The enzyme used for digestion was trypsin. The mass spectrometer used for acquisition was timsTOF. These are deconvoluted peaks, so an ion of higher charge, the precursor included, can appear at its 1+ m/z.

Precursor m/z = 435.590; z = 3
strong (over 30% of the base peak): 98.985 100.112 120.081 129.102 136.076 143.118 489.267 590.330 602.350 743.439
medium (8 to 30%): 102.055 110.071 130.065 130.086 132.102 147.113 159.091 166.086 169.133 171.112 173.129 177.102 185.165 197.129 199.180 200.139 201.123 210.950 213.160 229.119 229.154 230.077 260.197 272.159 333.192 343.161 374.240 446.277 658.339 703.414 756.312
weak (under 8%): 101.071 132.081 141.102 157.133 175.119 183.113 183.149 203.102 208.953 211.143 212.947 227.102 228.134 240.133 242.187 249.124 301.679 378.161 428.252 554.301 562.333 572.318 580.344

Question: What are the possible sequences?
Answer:
1. KGFLSGLLDNIK | 0.99

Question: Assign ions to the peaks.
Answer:
147.11 → y(1)
260.20 → y(2)
374.24 → y(3)
489.27 → y(4)
602.35 → y(5)
301.68 → y(5)²⁺
333.19 → b(3)
446.28 → b(4)
590.33 → b(6)
703.41 → b(7)
129.10 → y(1)-H2O
130.09 → y(1)-NH3
242.19 → y(2)-H2O
572.32 → b(6)-H2O
562.33 → a(6)
343.16 → internal-LDN
120.08 → F immonium